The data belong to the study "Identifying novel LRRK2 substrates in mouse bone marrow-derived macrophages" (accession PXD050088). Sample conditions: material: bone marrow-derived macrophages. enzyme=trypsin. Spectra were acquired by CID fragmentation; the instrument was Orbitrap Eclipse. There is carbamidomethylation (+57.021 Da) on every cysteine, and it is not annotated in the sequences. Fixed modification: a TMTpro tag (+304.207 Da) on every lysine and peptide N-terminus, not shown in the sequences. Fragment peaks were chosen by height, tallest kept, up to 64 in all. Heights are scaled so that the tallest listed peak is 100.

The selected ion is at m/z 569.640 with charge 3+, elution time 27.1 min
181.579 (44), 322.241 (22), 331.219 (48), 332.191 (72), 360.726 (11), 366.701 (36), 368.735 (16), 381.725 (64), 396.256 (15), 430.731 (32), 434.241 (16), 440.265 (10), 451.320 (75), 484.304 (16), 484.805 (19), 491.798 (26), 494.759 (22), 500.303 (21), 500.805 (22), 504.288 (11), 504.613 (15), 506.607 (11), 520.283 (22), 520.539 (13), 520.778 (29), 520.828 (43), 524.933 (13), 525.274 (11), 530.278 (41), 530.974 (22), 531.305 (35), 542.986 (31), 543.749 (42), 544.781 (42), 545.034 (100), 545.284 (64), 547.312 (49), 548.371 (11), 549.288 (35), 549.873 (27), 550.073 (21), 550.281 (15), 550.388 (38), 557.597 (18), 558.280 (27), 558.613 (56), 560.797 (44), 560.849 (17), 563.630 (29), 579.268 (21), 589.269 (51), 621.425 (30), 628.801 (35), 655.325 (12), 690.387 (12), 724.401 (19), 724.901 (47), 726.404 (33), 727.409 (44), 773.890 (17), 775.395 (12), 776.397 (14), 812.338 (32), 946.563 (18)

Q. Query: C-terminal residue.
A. Lysine (K)

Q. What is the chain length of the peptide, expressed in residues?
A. It has 9 residues.

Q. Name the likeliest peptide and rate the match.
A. RSDS[Phospho]QQAVK
How sure: 99%

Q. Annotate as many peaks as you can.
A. 332.191 -> b(3)++ | 366.701 -> b(4)-H3PO4++ | 430.731 -> b(5)-H3PO4++ | 451.320 -> y(1) | 494.759 -> b(6)-H3PO4++ | 530.278 -> b(7)-H3PO4++ | 543.749 -> b(6)++ | 550.388 -> y(2) | 579.268 -> b(7)++ | 621.425 -> y(3) | 628.801 -> b(8)++ | 946.563 -> y(6)-H3PO4

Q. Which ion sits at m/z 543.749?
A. For m/z 543.749, the assignment is b(6)++: the first 6 residues (RSDSQQ), charge 2+.